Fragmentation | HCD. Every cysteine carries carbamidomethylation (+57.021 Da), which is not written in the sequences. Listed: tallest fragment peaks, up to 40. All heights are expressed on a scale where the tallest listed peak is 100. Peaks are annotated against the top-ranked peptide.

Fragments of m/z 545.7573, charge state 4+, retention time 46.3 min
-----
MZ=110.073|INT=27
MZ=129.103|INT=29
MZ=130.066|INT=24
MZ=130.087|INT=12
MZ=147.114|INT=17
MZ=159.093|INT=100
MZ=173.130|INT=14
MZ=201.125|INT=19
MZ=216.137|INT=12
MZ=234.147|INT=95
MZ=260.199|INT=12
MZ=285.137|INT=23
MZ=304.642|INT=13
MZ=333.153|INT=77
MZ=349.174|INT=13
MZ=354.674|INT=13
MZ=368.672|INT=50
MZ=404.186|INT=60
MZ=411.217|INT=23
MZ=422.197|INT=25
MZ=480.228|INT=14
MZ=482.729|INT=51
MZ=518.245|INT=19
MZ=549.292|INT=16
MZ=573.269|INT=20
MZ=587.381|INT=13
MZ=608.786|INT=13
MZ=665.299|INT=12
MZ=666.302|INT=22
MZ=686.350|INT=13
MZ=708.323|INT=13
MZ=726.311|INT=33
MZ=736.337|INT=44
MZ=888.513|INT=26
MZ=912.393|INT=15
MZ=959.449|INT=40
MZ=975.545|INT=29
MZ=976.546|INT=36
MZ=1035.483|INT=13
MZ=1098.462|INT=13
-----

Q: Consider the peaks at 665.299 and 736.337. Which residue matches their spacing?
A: The gap amounts to 71.038; the matching residue is alanine (A) at residue mass 71.037.

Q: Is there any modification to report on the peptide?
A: Modifications to report: none.

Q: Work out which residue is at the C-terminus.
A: K, that is, lysine.

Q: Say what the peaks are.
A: 147.114 is y1; 234.147 is y2; 349.174 is y3; 549.292 is y5; 686.350 is y6; 959.449 is y9; 480.228 is y9++; 573.269 is y10++; 608.786 is y11++; 666.302 is y12++; 285.137 is b2; 422.197 is b3; 304.642 is b4++; 665.299 is b5; 333.153 is b5++; 736.337 is b6; 368.672 is b6++; 482.729 is b8++; 1035.483 is b9; 518.245 is b9++; 129.103 is y1-H2O; 130.087 is y1-NH3; 216.137 is y2-H2O; 404.186 is b3-H2O; 173.130 is int. TV-CO; 201.125 is int. TV; 110.073 is imm H; 159.093 is imm W

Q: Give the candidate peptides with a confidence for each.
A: HFHWGAIDAWGSEHTVDSK
Conf.: almost certain, 99%

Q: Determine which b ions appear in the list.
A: b2, b3, b4, b5, b6, b8 and b9.

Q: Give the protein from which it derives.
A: Carbonic anhydrase 5B, mitochondrial (CA5B, Q9Y2D0), residues 130 to 148.